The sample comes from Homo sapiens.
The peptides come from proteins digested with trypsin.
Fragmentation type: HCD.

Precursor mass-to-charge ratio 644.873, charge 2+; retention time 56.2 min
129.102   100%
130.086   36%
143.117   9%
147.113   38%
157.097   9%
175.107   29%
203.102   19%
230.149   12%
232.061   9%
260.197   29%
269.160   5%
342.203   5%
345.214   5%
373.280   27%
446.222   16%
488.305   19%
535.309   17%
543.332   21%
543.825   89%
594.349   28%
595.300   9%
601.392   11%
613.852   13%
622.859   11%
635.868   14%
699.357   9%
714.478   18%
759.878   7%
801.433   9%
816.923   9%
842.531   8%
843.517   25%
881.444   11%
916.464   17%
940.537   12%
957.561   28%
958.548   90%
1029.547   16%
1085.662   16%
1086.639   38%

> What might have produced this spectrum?
TTKDELLN[Deamidated]LLK
Est. probability: 0.99

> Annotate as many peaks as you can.
129.102 (y1-H2O); 130.086 (y1-NH3); 147.113 (y1); 175.107 (a2); 203.102 (b2); 230.149 (internal TK); 260.197 (y2); 342.203 (internal LLN[Deamidated]); 373.280 (y3); 446.222 (b4); 488.305 (y4); 535.309 (y9-NH3^2); 543.825 (y9^2); 594.349 (y10^2); 601.392 (y5); 635.868 (prec-H2O^2); 714.478 (y6); 801.433 (b7); 843.517 (y7); 916.464 (b8); 940.537 (y8-H2O); 958.548 (y8); 1029.547 (b9); 1086.639 (y9)

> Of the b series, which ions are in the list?
b2, b4, b7, b8 and b9.

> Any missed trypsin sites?
No cut occurred after K3, so the count is 1.